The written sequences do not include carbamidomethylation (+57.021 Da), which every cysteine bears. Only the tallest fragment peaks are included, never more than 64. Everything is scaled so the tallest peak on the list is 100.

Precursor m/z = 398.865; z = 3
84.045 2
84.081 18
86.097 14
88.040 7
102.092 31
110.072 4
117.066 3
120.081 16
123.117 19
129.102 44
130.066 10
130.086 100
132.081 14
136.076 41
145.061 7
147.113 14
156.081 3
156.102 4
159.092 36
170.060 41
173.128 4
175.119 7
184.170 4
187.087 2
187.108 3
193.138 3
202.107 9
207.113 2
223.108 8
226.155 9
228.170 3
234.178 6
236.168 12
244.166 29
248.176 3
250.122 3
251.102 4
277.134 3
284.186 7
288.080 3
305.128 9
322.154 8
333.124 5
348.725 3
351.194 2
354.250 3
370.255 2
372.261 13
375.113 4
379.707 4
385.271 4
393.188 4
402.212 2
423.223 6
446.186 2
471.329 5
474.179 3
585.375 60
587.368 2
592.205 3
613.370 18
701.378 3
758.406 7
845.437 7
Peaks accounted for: 147.113 -> y1, 244.166 -> y2, 372.261 -> y3, 471.329 -> y4, 236.168 -> y4++, 701.378 -> y6, 351.194 -> y6++, 758.406 -> y7, 379.707 -> y7++, 845.437 -> y8, 423.223 -> y8++, 129.102 -> y1-H2O, 130.086 -> y1-NH3, 226.155 -> y2-H2O, 354.250 -> y3-H2O, 322.154 -> a2, 393.188 -> precursor-NH3+++, 288.080 -> int GDD, 375.113 -> int SGDD, 84.081 -> K-NH3 immonium, 88.040 -> D immonium, 136.076 -> Y immonium, 159.092 -> W immonium
Ranked matches:
* WYSGDDVKPK, probability 99%
Modifications: none; Theoretical neutral mass: 1193.5717 Da; Intensity explained: 52%; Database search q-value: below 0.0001; Neutral mass: 1193.573 Da

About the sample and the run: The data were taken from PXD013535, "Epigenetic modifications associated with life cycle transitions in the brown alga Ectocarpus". In terms of species, the sample is from Ectocarpus siliculosus. The digest was prepared with trypsin. Mass spectrometer: Q Exactive HF-X. Fragmentation method: HCD.